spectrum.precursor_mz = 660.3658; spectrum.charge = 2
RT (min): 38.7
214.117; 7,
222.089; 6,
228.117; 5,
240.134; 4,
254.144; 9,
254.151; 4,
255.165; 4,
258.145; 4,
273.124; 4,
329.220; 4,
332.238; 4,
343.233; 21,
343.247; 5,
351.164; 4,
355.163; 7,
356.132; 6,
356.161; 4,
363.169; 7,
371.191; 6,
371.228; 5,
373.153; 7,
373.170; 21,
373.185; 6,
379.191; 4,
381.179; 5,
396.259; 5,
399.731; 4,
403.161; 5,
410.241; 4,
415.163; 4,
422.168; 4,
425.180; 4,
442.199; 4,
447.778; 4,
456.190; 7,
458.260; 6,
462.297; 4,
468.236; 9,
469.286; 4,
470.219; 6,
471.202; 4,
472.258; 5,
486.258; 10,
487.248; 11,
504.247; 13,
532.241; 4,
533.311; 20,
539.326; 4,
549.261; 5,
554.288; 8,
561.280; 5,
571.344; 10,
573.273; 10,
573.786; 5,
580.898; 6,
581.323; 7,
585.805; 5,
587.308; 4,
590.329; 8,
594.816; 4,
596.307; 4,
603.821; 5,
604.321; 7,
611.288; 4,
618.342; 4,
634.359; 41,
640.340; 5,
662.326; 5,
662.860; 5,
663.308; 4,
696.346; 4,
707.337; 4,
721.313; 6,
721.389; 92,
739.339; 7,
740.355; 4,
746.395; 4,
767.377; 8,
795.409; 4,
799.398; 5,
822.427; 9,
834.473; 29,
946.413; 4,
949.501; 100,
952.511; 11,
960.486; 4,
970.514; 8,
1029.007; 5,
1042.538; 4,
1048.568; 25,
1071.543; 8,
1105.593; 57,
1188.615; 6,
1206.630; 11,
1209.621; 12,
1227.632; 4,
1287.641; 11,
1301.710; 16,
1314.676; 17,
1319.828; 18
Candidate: LTGVDLSTAMLAK
Confidence in the match: confident, 99%
Alternatives: none
Share of listed intensity explained: 50%
Backbone bonds with an ion: 8 of 12
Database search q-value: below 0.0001
From protein: SAM-dependent methyltransferase (CCNA_02530, A0A0H3CA07)
Labelled peaks: internal TGV-H2O 240.134, b3-H2O 254.151, internal TGV 258.145, a4 343.233, b4 371.228, internal TGVD 373.170, a5 458.260, b5 486.258, y5 533.311, b6-H2O 581.323, y12-H2O++ 594.816, y12++ 603.821, y12++ iso1 604.321, y6 634.359, y7 721.389, y8 834.473, y9 949.501, y10 1048.568, y11 1105.593, y12-H2O 1188.615, y12 1206.630

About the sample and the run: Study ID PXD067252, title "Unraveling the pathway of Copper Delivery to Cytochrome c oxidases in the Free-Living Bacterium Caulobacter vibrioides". The sample was obtained from Caulobacter vibrioides NA1000. Conditions of this sample: strain: NA1000; material: whole cells. Proteins were proteolysed with trypsin. The measurements were made on timsTOF Pro.